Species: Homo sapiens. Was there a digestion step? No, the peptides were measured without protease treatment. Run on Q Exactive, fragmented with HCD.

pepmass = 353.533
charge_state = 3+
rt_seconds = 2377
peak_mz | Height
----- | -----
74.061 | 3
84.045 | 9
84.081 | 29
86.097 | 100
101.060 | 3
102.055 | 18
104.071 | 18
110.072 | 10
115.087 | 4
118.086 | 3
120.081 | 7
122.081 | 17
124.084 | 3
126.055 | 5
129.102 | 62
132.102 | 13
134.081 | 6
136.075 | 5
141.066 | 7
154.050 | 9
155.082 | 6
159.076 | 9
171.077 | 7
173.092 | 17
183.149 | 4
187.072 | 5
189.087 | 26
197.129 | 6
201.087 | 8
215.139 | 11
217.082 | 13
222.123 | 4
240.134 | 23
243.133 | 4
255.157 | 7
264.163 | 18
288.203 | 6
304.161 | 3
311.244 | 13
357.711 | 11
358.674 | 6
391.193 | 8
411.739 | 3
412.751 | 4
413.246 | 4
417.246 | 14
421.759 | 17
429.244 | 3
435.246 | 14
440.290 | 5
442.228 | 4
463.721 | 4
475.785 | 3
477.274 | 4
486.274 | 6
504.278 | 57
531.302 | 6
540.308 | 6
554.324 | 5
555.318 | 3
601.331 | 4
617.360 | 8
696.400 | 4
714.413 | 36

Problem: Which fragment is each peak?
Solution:
y1 +L: 132.102
y2 +R: 288.203
y3 +E: 417.246
y4 +S: 504.278
y5 +L: 617.360
y6 +P: 714.413
y6 2+: 357.711
y7 2+ +K: 421.759
b2 +SE: 217.082
b3 2+ +K: 173.092
b4 +P: 442.228
b5 +L: 555.318
y6-H2O: 696.400
y7-H2O 2+: 412.751
y7-NH3 2+: 413.246
y8-H2O 2+: 477.274
a2: 189.087
immonium E-H2O: 84.045
immonium K-NH3: 84.081
immonium L/I: 86.097
immonium E: 102.055

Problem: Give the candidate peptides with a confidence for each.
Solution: SEKPLSERL - 99%

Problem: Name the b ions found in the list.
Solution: b2, b3, b4 and b5.

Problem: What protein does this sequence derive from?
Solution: DNA helicase MCM8 (MCM8, Q9UJA3), residues 642 to 650.

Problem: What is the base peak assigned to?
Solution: The ion immonium L/I gives the peak at m/z 86.097; it corresponds to the immonium ion of leucine or isoleucine.